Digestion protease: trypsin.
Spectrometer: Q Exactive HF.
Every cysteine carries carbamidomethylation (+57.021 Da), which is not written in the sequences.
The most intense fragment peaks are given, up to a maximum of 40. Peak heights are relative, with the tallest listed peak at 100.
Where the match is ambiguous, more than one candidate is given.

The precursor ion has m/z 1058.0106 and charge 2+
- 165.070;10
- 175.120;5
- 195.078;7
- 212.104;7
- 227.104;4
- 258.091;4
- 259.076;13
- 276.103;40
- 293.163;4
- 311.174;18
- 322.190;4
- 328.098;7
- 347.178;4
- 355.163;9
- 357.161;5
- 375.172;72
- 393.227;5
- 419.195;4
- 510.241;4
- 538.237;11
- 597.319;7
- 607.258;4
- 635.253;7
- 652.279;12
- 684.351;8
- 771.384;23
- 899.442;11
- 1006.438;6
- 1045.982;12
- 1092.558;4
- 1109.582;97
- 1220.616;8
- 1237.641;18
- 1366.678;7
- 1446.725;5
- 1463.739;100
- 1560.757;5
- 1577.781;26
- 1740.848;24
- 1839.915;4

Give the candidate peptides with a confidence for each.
{"M(+15.99)QVYNPEQPLQSSGFAFR": "near certain"}

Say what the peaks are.
175.120: y1, 212.104: b2-CH4SO, 227.104: internal-PE, 258.091: b2-H2O, 259.076: b2-NH3, 276.103: b2, 311.174: b3-CH4SO, 322.190: y2, 347.178: a3, 355.163: internal-PEQ, 357.161: b3-H2O, 375.172: b3, 393.227: y3, 510.241: a4, 538.237: b4, 597.319: y5, 635.253: b5-NH3, 652.279: b5, 684.351: y6, 771.384: y7, 899.442: y8, 1006.438: b8, 1092.558: y10-NH3, 1109.582: y10, 1220.616: y11-NH3, 1237.641: y11, 1366.678: y12, 1463.739: y13, 1560.757: y14-NH3, 1577.781: y14, 1740.848: y15, 1839.915: y16